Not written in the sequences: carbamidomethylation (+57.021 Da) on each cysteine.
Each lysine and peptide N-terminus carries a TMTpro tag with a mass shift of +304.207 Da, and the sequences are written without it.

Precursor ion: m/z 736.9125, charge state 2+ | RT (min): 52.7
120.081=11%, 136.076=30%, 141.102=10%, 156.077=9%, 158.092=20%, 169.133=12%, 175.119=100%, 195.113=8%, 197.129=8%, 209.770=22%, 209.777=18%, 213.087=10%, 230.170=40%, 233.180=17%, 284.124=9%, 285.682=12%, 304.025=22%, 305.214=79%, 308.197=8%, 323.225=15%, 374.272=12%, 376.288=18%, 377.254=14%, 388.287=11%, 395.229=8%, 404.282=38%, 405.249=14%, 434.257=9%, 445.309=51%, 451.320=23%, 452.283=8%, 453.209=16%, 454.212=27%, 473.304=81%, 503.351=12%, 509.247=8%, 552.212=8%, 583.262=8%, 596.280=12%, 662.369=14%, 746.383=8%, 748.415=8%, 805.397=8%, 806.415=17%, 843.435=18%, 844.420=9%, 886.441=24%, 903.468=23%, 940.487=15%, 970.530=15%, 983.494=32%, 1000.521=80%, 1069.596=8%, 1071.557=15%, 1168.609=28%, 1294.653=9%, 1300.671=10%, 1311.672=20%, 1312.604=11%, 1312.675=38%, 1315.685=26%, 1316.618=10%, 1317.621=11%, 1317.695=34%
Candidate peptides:
  PAPPPISGGGYR: almost certain
Mods: only the fixed ones | Formula: C61[13C]7H106N16[15N]2O18 | Monoisotopic mass: 1471.8108 Da | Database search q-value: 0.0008 | Protein's organism: Rattus norvegicus
Peak identities: 175.119: y1 +R | 509.247: y5 | 596.280: y6 +S | 806.415: y8 +PI | 903.468: y9 +P | 1000.521: y10 +P | 1071.557: y11 +A | 473.304: b2 +PA | 158.092: y1-NH3 | 886.441: y9-NH3 | 983.494: y10-NH3 | 374.272: a1 | 445.309: a2 | 308.197: int(PPI) | 395.229: int(PPIS) | 405.249: int(PPPI) | 136.076: immonium Y | 305.214: whole tag

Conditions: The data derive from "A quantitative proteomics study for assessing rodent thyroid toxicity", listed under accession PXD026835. Source species: Rattus norvegicus. Experimental condition: strain: Wistar (RjHan:WI), male; material: liver; fraction: 2. Cleavage enzyme: trypsin. Data were collected with HCD fragmentation on Q Exactive HF.